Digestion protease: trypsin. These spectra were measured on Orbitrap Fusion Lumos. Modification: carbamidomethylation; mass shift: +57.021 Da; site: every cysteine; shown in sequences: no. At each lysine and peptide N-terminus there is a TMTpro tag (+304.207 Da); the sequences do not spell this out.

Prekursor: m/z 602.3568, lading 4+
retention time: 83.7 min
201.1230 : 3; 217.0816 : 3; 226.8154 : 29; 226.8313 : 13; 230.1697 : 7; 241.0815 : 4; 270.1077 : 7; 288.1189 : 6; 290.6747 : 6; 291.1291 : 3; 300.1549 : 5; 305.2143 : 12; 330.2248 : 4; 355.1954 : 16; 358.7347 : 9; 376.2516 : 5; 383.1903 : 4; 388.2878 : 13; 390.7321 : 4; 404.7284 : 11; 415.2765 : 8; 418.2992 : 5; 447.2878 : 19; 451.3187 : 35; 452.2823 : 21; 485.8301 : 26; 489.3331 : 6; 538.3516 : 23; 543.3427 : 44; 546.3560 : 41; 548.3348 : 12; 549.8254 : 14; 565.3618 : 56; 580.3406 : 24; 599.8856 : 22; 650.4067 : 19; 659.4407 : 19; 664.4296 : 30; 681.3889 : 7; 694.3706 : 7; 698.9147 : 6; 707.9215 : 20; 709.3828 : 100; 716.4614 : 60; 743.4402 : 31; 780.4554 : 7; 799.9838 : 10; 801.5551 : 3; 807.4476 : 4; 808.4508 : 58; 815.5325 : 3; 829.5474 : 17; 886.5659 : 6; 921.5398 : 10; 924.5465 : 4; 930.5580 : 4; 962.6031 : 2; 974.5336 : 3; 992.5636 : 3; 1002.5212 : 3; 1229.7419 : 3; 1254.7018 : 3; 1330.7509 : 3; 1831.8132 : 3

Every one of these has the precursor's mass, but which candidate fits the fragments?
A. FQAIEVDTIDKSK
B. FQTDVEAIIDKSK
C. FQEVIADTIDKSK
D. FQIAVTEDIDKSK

C, FQEVIADTIDKSK.

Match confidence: 0.99
Annotation: {"217.0816": "int(DT)", "270.1077": "int(ADT-H2O)", "288.1189": "int(ADT)", "300.1549": "int(IAD)", "305.2143": "cleaved tag", "451.3187": "y1", "452.2823": "b1", "485.8301": "y3^2", "538.3516": "y2", "543.3427": "y4^2", "548.3348": "int(DK)", "580.3406": "b2", "599.8856": "y5^2", "650.4067": "y6^2", "681.3889": "a3", "698.9147": "y7-H2O^2", "707.9215": "y7^2", "709.3828": "b3", "743.4402": "y8^2", "780.4554": "a4", "799.9838": "y9^2", "808.4508": "b4", "921.5398": "b5", "992.5636": "b6"}